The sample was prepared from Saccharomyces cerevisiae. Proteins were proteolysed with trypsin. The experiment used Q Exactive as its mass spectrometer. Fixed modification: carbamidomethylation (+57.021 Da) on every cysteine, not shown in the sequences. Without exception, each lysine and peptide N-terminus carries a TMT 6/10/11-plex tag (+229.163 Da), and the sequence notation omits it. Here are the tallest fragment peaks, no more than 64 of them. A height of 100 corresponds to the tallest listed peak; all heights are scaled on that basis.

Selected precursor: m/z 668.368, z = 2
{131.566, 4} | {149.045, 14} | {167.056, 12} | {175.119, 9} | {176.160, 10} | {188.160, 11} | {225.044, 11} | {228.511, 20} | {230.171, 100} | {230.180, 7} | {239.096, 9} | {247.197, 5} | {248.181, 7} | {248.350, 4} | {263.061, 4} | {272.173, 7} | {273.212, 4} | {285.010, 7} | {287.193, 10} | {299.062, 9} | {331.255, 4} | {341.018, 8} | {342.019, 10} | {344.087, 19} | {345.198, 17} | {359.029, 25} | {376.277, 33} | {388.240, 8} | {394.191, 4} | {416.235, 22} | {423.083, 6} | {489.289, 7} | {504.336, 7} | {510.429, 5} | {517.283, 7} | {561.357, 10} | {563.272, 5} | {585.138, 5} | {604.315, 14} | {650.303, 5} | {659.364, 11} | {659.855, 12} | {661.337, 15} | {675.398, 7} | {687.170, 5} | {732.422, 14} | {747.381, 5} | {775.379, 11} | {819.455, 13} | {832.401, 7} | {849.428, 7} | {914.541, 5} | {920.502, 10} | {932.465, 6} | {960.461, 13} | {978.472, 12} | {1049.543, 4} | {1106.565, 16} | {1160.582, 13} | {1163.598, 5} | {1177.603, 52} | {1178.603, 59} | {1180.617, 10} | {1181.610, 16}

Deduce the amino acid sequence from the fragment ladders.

The 2+ precursor at m/z 668.368 corresponds to a neutral mass of 1334.721 Da.

y-ion series, C-terminus onward, starting at 19.018 (water plus a proton):
y1 376.277: +357.259 = K(+229.16)
y2 504.336: +128.059 = Q
y3 561.357: +57.021 = G
y4 675.398: +114.041 = N
y5 732.422: +57.024 = G
y6 819.455: +87.033 = S
y7 920.502: +101.047 = T
y8 1049.543: +129.041 = E
Taking the last y ion from MH+ leaves 286.19 = G with the terminal +229.16

b series | from N-terminus | start H+ (1.007):
b1 287.193: +286.186 = G with the terminal +229.16
b2 416.235: +129.042 = E
b3 517.283: +101.048 = T
b4 604.315: +87.032 = S
b5 661.337: +57.022 = G
b6 775.379: +114.042 = N
b7 832.401: +57.022 = G
b8 960.461: +128.060 = Q
Subtract the last b ion from the whole peptide (MH+, less water): 357.26 = K(+229.16)

The sequence assigned to this spectrum is GETSGNGQK, and its computed mass is 1334.720 Da.

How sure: secure, 99%
Fragment matches:
230.171  whole tag
376.277  y1
416.235  b2
661.337  b5
732.422  y5
604.315  b4
819.455  y6
960.461  b8
659.855  p-NH3++
659.364  p-H2O++
775.379  b6
561.357  y3
287.193  b1
920.502  y7
388.240  a2
675.398  y4
832.401  b7
517.283  b3
489.289  a3
504.336  y2
932.465  a8
747.381  a6
1049.543  y8